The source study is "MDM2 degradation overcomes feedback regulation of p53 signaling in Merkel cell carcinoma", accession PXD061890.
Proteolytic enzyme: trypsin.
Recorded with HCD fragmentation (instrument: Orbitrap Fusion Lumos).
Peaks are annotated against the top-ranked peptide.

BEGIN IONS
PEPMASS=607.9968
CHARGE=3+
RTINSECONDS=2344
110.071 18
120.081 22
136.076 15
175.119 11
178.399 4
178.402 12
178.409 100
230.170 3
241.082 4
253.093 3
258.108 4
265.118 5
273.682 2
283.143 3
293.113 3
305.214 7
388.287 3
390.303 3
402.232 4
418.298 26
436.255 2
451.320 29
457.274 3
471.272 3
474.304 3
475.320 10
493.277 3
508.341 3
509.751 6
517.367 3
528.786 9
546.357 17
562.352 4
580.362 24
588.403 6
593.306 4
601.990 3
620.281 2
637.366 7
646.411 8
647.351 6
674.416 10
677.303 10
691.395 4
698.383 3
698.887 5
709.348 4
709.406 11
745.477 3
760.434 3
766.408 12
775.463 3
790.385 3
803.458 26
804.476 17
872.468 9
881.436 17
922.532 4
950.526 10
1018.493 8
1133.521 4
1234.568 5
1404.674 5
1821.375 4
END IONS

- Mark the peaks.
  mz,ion
175.119,y1
474.304,y4
637.366,y5
766.408,y6
881.436,y7
1018.493,y8
509.751,y8++
1133.521,y9
1234.568,y10
1404.674,y12
418.298,b1
475.320,b2
588.403,b3
804.476,b5
471.272,b6++
528.786,b7++
593.306,b8++
457.274,y4-NH3
709.348,b10-H2O++
390.303,a1
601.990,precursor-H2O+++
110.071,immonium H
136.076,immonium Y
305.214,intact tag

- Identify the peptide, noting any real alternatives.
  [TMTpro]-IGITN[Deamidated]HDEYSLVR, probability 99%

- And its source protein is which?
  Talin-1 (TLN1, Q9Y490), residues 119 to 131.

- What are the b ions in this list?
  b1, b2, b3, b5, b6, b7 and b8.